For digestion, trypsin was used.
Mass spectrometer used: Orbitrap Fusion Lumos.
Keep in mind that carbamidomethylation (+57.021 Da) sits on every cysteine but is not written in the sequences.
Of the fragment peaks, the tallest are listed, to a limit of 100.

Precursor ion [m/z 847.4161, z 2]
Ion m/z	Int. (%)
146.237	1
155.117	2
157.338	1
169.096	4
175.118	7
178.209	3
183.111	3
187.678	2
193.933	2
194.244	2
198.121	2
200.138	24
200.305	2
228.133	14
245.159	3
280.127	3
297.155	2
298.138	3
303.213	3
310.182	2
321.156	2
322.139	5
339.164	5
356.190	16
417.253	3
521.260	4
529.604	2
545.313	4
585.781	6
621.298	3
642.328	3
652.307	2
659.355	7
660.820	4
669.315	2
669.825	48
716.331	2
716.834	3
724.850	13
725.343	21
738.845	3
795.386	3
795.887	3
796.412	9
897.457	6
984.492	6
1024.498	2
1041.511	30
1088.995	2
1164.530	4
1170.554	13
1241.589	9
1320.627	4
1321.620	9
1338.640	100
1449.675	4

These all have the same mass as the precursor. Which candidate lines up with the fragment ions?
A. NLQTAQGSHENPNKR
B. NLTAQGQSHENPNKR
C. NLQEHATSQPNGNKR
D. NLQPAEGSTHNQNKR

(D)
Matched b and y ions: 7 for A, 4 for B, 7 for C and 18 for D.

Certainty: 0.99
Identified fragments:
1338.64: y12
669.83: y12++
1041.51: y9
200.14: a2
725.34: y13-NH3++
356.19: b3
228.13: b2
724.85: y13-H2O++
1170.55: y10
1241.59: y11
796.41: y6
1321.62: y12-NH3
659.36: y5
175.12: y1
897.46: y7
585.78: y10++
984.49: y8
339.16: b3-NH3
660.82: y12-H2O++
521.26: y9++
169.10: internal-PA
1320.63: y12-H2O
1449.68: y13-NH3
545.31: y4
298.14: internal-PAE
621.30: y11++
417.25: y3
642.33: y5-NH3
280.13: internal-PAE-H2O
303.21: y2
297.16: internal-QPA